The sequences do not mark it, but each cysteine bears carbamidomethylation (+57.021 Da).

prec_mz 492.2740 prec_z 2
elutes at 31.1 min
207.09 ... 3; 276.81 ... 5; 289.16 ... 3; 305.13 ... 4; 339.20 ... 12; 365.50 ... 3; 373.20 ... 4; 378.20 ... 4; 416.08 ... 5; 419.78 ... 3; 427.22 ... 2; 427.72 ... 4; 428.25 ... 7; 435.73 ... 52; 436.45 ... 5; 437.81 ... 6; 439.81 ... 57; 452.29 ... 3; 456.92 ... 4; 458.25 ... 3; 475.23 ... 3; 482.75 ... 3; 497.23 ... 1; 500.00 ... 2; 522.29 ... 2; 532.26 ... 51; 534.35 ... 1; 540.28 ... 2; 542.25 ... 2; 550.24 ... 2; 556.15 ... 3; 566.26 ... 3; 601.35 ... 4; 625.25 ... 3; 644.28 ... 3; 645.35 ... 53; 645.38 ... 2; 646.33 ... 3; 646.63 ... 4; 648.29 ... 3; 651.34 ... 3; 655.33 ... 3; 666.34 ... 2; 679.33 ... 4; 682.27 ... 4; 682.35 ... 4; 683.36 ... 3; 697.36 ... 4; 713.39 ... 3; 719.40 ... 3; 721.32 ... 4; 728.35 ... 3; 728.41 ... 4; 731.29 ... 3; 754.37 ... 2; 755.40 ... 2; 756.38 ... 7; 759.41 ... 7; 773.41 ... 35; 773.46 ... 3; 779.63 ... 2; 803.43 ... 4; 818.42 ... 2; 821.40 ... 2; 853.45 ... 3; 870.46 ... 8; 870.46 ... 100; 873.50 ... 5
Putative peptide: IPQIGWNR, 0.99
Monoisotopic mass: 982.5348 Da | Share of listed intensity explained: 56% | Bonds covered: 5 of 7 | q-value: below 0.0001 | Source protein: Imidazole glycerol phosphate synthase subunit HisH (hisH, Q57AH5) | Taxon: Brucella abortus | Residues the ladder does not order: G5-W6, N7-R8
Assigned peaks:
289.16	y2
339.20	b3
427.22	y7-17^2
435.73	y7^2
452.29	b4
532.26	y4
645.35	y5
756.38	y6-17
773.41	y6
870.46	y7

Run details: The sample was taken from Brucella abortus. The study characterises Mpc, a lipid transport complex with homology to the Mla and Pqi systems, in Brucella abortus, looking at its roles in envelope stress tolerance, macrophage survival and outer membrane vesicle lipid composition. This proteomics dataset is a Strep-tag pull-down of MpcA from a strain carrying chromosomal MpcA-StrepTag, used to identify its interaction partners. Proteolysis: trypsin. Note that the instrument was timsTOF Pro.